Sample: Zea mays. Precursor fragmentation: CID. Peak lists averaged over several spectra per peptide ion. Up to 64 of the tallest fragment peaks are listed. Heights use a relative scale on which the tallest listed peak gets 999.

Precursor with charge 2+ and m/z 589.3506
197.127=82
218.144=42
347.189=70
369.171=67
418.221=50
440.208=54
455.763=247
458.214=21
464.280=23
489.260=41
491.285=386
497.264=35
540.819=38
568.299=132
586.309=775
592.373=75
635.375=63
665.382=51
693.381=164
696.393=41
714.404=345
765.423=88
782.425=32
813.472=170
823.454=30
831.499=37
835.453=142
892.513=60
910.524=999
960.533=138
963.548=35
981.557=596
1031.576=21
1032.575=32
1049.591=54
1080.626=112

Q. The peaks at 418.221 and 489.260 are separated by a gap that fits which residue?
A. The residue mass of alanine (A) is 71.037, which matches the gap of 71.039.

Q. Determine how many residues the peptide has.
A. 12 amino acid residues.

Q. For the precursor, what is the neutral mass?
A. 1176.687 Da [(m/z − 1.00728) × 2].

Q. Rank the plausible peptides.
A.
1. PVAPVKPAAEAK, 99%

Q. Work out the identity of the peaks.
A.
* 197.127 = b2
* 218.144 = y2
* 347.189 = y3
* 369.171 = internal-PAAE
* 418.221 = y4
* 440.208 = internal-PAAEA
* 455.763 = y9(2+)
* 464.280 = b5
* 489.260 = y5
* 491.285 = y10(2+)
* 540.819 = y11(2+)
* 568.299 = y6-H2O
* 586.309 = y6
* 592.373 = b6
* 696.393 = y7-H2O
* 714.404 = y7
* 813.472 = y8
* 831.499 = b9
* 892.513 = y9-H2O
* 910.524 = y9
* 960.533 = b10
* 963.548 = y10-H2O
* 981.557 = y10
* 1031.576 = b11
* 1080.626 = y11

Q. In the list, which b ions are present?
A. b2, b5, b6, b9, b10 and b11.

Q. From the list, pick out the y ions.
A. y2, y3, y4, y5, y6, y7, y8, y9, y10 and y11.

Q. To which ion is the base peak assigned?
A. The identity of the m/z 910.524 peak is y9: the last 9 residues (PVKPAAEAK), charge 1+.

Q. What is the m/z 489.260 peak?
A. It is y5 at m/z 489.260: the last 5 residues (AAEAK), charge 1+.